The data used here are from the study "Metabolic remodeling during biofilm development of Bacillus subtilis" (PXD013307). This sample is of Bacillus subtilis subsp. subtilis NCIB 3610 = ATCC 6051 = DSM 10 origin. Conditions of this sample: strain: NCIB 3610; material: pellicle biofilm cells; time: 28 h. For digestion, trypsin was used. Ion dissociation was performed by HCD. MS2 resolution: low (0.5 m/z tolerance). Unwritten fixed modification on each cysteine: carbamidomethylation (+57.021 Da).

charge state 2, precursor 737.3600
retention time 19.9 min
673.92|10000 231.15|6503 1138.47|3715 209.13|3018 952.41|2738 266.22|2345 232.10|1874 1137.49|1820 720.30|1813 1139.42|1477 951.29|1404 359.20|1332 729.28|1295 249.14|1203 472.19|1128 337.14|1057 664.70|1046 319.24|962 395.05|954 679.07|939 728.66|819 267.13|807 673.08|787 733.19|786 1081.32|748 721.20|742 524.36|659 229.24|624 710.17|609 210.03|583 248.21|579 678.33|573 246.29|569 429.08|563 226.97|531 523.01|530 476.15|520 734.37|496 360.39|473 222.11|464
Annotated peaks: 246.29 (y2); 359.20 (y3); 733.19 (y7); 951.29 (y9); 476.15 (y9^2); 1137.49 (y11); 266.22 (b2); 337.14 (b3); 523.01 (b5); 229.24 (y2-17); 248.21 (b2-18); 249.14 (b2-17); 319.24 (b3-18); 728.66 (prec-18^2); 729.28 (prec-17^2); 360.39 (y3 iso1)
Suggested sequence: KHAGESMSASEIAR
Confidence: very strong
Elemental formula: C59H100N20O22S | Theoretical neutral mass: 1472.7042 Da | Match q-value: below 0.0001 | Protein match: ATP-dependent protease subunit ClpQ (clpQ, P39070) | Location: 145-158 | Protein's organism: Bacillus subtilis | Neutral mass: 1472.705 Da | Stretches of unproven order: K1-H2, G4-E5, S6-M7, S8-E11, A13-R14